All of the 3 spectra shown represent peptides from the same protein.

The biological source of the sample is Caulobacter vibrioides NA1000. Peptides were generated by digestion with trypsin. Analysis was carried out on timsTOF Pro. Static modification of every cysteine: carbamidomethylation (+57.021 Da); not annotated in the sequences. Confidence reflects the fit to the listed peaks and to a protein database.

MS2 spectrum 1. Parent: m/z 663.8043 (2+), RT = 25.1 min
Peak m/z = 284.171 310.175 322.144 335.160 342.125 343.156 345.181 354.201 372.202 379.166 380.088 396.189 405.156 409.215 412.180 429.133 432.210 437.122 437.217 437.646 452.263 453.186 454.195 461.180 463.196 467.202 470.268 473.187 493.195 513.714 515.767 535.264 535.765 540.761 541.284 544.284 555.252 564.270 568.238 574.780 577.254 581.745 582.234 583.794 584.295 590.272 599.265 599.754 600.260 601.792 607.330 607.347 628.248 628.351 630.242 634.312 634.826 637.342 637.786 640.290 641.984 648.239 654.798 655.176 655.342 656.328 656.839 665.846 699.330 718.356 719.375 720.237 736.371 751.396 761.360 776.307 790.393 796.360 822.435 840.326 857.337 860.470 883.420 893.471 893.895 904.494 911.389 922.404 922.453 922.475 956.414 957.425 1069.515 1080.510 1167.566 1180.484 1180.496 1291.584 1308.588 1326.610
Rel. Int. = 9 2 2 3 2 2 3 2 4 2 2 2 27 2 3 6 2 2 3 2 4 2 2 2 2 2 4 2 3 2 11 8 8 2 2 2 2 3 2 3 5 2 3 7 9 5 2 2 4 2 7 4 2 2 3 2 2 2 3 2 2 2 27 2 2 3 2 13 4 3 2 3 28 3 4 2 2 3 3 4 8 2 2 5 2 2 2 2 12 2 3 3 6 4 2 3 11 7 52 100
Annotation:
| m/z | ion |
|---|---|
| 284.171 | y2 +HK |
| 470.268 | y4 +VS |
| 607.330 | y5 +H |
| 736.371 | y6 +E |
| 922.453 | y7 +W |
| 1069.515 | y8 +F |
| 535.264 | y8^2 |
| 583.794 | y9^2 +P |
| 405.156 | b3 +CPF |
| 857.337 | b6 +WEH |
| 956.414 | b7 +V |
| 1180.496 | b9 +SH |
| 452.263 | y4-H2O |
| 718.356 | y6-H2O |
| 574.780 | y9-H2O^2 |
| 581.745 | b9-H2O^2 |
| 654.798 | precursor-H2O^2 |
| 1326.610 | precursor |
| 453.186 | internal-WEH |
| 463.196 | internal-FWE |
| 600.260 | internal-FWEH |
| 535.765 | y8^2 13C |
| 584.295 | y9^2 13C |
Candidate peptides:
* CPFWEHVSHK - 0.99

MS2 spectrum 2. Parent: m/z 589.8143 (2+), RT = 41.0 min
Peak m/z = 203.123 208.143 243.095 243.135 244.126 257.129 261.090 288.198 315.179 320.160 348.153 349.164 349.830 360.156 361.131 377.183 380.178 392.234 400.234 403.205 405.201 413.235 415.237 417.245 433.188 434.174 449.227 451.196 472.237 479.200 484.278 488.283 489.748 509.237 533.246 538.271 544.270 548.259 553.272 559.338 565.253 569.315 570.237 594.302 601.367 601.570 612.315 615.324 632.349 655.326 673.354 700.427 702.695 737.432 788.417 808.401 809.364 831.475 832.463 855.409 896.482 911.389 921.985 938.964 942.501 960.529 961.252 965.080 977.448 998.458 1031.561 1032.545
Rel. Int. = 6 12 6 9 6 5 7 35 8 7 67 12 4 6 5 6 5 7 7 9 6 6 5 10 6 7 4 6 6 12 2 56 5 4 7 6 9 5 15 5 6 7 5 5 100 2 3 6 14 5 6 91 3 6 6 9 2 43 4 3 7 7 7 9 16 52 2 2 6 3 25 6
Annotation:
| m/z | ion |
|---|---|
| 288.198 | y2 +LR |
| 417.245 | y3 +E |
| 488.283 | y4 +A |
| 601.367 | y5 +L |
| 700.427 | y6 +V |
| 831.475 | y7 +M |
| 960.529 | y8 +E |
| 1031.561 | y9 +A |
| 348.153 | b3 +FAE |
| 479.200 | b4 +M |
| 942.501 | y8-H2O |
| 320.160 | a3 |
| 243.135 | internal-EL |
| 261.090 | internal-EM |
| 360.156 | internal-EMV |
| 415.237 | internal-MVLA |
Candidate peptides:
* FAEMVLAELR - 0.99

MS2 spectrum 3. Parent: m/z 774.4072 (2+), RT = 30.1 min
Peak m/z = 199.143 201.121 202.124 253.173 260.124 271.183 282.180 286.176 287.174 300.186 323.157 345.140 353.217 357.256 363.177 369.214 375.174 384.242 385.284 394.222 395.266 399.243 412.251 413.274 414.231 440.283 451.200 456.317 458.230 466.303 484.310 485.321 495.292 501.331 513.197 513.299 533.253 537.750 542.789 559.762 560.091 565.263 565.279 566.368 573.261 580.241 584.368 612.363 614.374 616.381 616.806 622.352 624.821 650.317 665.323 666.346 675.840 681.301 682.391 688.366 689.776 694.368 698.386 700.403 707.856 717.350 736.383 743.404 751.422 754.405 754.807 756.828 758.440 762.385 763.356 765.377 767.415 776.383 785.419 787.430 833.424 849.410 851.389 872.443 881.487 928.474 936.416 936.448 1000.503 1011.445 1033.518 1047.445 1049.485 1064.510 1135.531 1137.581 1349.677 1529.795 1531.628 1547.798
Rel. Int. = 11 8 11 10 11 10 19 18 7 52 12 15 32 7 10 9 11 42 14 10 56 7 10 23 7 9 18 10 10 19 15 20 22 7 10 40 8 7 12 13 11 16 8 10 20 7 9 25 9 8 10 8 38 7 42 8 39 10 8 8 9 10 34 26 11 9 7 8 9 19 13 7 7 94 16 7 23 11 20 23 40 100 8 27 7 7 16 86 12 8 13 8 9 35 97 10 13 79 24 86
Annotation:
| m/z | ion |
|---|---|
| 451.200 | y3 +EM[Oxidation]R |
| 665.323 | y5 +TL |
| 762.385 | y6 +P |
| 849.410 | y7 +S |
| 936.448 | y8 +S |
| 1064.510 | y9 +Q |
| 1135.531 | y10 +A |
| 624.821 | y11^2 +L |
| 1349.677 | y12 +T |
| 199.143 | b2 +VV |
| 300.186 | b3 +T |
| 413.274 | b4 +L |
| 484.310 | b5 +A |
| 612.363 | b6 +Q |
| 872.443 | y8-CH4SO |
| 1000.503 | y9-CH4SO |
| 559.762 | y10-NH3^2 |
| 666.346 | y12-H2O^2 |
| 282.180 | b3-H2O |
| 395.266 | b4-H2O |
| 466.303 | b5-H2O |
| 682.391 | b7-NH3 |
| 456.317 | a5 |
| 1547.798 | precursor |
| 286.176 | internal-TLA |
| 414.231 | internal-TLAQ |
Candidate peptides:
* VVTLAQSSPTLEM[Oxidation]R - 0.99

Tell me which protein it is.
Arginine N-succinyltransferase, beta chain (CCNA_01678, A0A0H3CA03).

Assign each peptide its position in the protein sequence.
VVTLAQSSPTLEMR (91-104), FAEMVLAELR (155-164), CPFWEHVSHK (173-182).

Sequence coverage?
The protein has 334 residues and they cover 34 of them (10%).